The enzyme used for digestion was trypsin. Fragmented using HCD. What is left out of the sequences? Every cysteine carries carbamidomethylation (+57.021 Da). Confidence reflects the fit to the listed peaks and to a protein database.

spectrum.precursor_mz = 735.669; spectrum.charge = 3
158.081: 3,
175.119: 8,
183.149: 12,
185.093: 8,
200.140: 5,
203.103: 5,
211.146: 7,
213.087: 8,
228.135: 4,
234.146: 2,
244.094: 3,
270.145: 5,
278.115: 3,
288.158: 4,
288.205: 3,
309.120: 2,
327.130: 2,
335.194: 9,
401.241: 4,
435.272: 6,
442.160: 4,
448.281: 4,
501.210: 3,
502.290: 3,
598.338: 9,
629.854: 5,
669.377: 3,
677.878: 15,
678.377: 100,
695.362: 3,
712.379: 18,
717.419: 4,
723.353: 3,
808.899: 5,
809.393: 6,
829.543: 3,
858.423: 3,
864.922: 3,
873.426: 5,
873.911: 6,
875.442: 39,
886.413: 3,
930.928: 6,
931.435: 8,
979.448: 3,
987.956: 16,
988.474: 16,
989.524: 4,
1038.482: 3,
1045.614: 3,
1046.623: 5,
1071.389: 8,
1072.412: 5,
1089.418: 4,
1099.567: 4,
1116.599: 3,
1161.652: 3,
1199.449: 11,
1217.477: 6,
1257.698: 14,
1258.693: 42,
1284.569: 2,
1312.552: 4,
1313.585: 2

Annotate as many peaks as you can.
175.119 y1 +R; 288.205 y2 +L; 435.272 y3 +F; 598.338 y4 +Y; 712.379 y5 +N; 875.442 y6 +Y; 1116.599 y8 +QI; 808.899 y12 2+; 873.426 y13 2+ +E; 930.928 y14 2+ +D; 987.956 y15 2+ +N; 1038.482 y16 2+ +T; 1089.418 b9; 1217.477 b10 +Q; 695.362 y5-NH3; 858.423 y6-NH3; 1099.567 y8-NH3; 864.922 y13-NH3 2+; 979.448 y15-NH3 2+; 213.087 b2-H2O; 327.130 b3-H2O; 442.160 b4-H2O; 1071.389 b9-H2O; 1199.449 b10-H2O; 1312.552 b11-H2O; 203.103 a2; 501.210 int(NRDD); 931.435 y14 2+ 13C

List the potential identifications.
1) ETNDENRDDQIYNYFLR 99%

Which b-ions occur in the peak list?
b9 and b10.